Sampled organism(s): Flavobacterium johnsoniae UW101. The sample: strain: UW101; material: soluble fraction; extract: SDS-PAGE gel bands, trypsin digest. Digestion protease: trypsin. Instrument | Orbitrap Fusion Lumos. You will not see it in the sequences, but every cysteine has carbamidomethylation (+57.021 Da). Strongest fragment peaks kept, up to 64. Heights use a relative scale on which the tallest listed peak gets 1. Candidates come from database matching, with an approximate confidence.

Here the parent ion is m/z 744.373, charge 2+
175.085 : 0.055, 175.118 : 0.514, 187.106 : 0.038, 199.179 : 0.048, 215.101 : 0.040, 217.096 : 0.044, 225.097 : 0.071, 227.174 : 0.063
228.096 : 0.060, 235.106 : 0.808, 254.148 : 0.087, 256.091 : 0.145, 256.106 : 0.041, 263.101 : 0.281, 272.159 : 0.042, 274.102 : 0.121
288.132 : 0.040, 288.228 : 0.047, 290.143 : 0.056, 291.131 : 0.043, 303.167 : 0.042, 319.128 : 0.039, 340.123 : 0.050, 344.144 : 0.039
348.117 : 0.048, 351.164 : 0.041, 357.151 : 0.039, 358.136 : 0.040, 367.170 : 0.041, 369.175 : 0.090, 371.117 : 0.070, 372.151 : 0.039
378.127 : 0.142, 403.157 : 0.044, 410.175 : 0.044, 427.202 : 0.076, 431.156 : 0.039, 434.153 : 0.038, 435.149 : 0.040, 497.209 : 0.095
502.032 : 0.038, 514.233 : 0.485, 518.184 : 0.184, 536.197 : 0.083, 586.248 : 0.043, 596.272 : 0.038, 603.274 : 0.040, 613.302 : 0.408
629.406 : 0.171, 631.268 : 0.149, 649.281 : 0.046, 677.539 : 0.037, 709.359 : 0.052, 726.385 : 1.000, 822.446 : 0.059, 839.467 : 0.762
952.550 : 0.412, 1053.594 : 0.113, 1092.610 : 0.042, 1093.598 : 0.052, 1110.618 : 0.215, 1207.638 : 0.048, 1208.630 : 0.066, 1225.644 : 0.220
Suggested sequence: DFDGTLILVSHDR (confidence 0.99)
PTMs: none
Formula: C65H102N18O22
Calculated monoisotopic mass: 1486.7416 Da
Explained intensity: 83%
Protein: Probable ATP-binding protein YbiT (Fjoh_0106, A5FNS7)
Position in protein: 490-502
Observed mass: 1486.731 Da
Stretches of unproven order: D1-F2
Ions assigned:
ion	m/z
y1	175.118
int VS	187.106
int LI-CO	199.179
int SH	225.097
int LI	227.174
a2	235.106
int GTL-H2O	254.148
int DGT-H2O	256.091
b2	263.101
int GTL	272.159
int DGT	274.102
y2	290.143
int SHD	340.123
b3	378.127
y3-NH3	410.175
y3	427.202
b4	435.149
y4-NH3	497.209
y4	514.233
b5-H2O	518.184
b5	536.197
y5-NH3	596.272
y5	613.302
b6-H2O	631.268
b6	649.281
y6-NH3	709.359
y6	726.385
y7-NH3	822.446
y7	839.467
y8	952.550
y9	1053.594
y10-H2O	1092.610
y10-NH3	1093.598
y10	1110.618
y11-H2O	1207.638
y11	1225.644